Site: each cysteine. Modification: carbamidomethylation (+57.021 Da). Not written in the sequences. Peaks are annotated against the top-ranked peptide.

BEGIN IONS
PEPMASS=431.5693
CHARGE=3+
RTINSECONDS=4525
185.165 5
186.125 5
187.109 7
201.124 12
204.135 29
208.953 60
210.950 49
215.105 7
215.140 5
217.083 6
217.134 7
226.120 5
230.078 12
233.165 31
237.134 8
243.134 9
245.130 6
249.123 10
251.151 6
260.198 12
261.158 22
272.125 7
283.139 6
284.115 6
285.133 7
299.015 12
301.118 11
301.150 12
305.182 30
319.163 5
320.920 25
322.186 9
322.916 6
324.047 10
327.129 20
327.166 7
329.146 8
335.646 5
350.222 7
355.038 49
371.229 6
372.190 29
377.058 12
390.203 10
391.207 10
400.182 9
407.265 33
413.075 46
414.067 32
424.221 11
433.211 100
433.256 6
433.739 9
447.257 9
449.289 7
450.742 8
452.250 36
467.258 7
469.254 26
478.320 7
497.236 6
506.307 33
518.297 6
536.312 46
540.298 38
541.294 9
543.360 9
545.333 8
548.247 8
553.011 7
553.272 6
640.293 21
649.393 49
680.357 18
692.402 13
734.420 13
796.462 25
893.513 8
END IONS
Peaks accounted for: 204.135 y3^2 | 230.078 b3 | 260.198 y2 | 301.150 a4 | 329.146 b4 | 372.190 a5 | 400.182 b5 | 407.265 y3 | 447.257 y7^2 | 497.236 b6 | 518.297 y4-18 | 536.312 y4 | 649.393 y5 | 796.462 y6 | 893.513 y7
Suggested sequence: GGDVAPFIEFLK
Assignment confidence: 99%
Modifications: none; Theoretical neutral mass: 1291.6812 Da; Bonds covered: 8 of 11; Source protein: Protein FAM3C (FAM3C, Q92520); Taxon: Homo sapiens; Observed mass: 1291.686 Da; Order not fixed by the main ion series: G1-D3, L11-K12

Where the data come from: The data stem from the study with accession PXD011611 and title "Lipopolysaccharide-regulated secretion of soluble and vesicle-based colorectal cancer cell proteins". Source species: Homo sapiens. Sample details: health: colorectal cancer. Digest: trypsin. MS instrument: Q Exactive | fragmentation: HCD.